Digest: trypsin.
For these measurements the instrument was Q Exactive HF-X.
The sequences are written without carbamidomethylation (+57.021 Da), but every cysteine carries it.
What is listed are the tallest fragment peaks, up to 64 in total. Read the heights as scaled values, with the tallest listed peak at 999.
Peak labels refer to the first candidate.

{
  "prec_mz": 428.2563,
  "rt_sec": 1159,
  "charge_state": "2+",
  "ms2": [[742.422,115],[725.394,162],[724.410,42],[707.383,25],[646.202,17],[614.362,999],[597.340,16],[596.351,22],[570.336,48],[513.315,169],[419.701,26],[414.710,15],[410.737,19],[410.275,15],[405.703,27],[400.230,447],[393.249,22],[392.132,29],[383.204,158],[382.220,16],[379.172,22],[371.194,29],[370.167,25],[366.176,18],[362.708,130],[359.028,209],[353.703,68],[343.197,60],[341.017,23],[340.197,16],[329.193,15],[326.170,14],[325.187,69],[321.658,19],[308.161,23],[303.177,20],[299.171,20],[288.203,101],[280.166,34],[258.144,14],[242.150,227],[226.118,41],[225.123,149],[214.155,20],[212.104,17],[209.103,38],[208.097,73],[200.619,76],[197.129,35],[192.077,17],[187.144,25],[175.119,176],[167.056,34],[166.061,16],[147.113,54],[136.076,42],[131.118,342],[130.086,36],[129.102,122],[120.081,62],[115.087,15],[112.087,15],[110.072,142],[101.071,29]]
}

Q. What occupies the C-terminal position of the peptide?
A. Arginine, i.e. R.

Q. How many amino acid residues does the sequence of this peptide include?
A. The peptide has 7 residues.

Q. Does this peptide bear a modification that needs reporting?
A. No modification to report.

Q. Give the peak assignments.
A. 175.119 = y1 +R, 303.177 = y2 +Q, 400.230 = y3 +P, 513.315 = y4 +L, 614.362 = y5 +T, 742.422 = y6 +Q, 242.150 = b2 +LQ, 343.197 = b3 +T, 382.220 = y3-H2O, 383.204 = y3-NH3, 596.351 = y5-H2O, 597.340 = y5-NH3, 299.171 = y5-NH3^2, 724.410 = y6-H2O, 725.394 = y6-NH3, 362.708 = y6-H2O^2, 225.123 = b2-NH3, 325.187 = b3-H2O, 326.170 = b3-NH3, 214.155 = a2, 226.118 = int. PQ, 101.071 = Imm-Q, 112.087 = Imm-R-NH3

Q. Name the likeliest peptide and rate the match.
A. LQTLPQR (99%)

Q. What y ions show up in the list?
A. y1, y2, y3, y4, y5 and y6.

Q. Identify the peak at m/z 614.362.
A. The annotation at m/z 614.362 is y5, which stands for the last 5 residues (TLPQR), charge 1+.

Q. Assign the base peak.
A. What appears at m/z 614.362 is y5, namely the last 5 residues (TLPQR), charge 1+.

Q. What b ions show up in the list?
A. b2 and b3.